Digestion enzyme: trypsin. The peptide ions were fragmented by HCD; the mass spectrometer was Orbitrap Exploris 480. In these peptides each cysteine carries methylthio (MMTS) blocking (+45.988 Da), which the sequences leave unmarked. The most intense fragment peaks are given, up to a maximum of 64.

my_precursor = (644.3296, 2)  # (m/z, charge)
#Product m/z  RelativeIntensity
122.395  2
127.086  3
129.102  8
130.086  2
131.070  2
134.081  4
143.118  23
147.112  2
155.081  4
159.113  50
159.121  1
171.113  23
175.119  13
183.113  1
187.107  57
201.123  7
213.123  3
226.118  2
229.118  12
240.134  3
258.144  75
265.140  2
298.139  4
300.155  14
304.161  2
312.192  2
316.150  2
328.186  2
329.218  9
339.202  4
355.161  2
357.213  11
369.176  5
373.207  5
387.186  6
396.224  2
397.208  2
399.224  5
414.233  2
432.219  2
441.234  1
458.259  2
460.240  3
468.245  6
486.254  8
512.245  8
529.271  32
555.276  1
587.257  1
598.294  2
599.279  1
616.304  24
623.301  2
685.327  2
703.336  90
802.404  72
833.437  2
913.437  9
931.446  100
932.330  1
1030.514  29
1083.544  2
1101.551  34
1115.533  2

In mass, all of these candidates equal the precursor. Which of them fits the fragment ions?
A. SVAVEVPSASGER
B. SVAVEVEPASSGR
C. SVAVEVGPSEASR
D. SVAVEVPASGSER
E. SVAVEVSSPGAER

Candidate E: SVAVEVSSPGAER. Matched b and y ions: 11 for A, 10 for B, 10 for C, 11 for D and 14 for E.

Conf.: 99%
Ion assignments: 931.45 [y9] | 703.34 [y7] | 258.14 [b3] | 802.40 [y8] | 187.11 [b2] | 159.11 [a2] | 1101.55 [y11] | 529.27 [y5] | 1030.51 [y10] | 616.30 [y6] | 171.11 [internal VA] | 143.12 [internal VA-CO] | 300.16 [internal AVE] | 175.12 [y1] | 229.12 [internal VE] | 357.21 [b4] | 329.22 [a4] | 913.44 [y9-H2O] | 512.25 [y5-NH3] | 486.25 [b5] | 201.12 [internal VE-CO] | 468.25 [b5-H2O] | 399.22 [internal VAVE] | 339.20 [b4-H2O] | 298.14 [internal EVS-H2O] | 155.08 [internal PG] | 240.13 [b3-H2O] | 127.09 [internal PG-CO] | 458.26 [a5] | 328.19 [internal VEV] | 226.12 [internal PGA] | 432.22 [y4] | 355.16 [internal PGAE] | 685.33 [y7-H2O] | 304.16 [y2] | 316.15 [internal EVS] | 598.29 [y6-H2O] | 1083.54 [y11-H2O] | 599.28 [y6-NH3]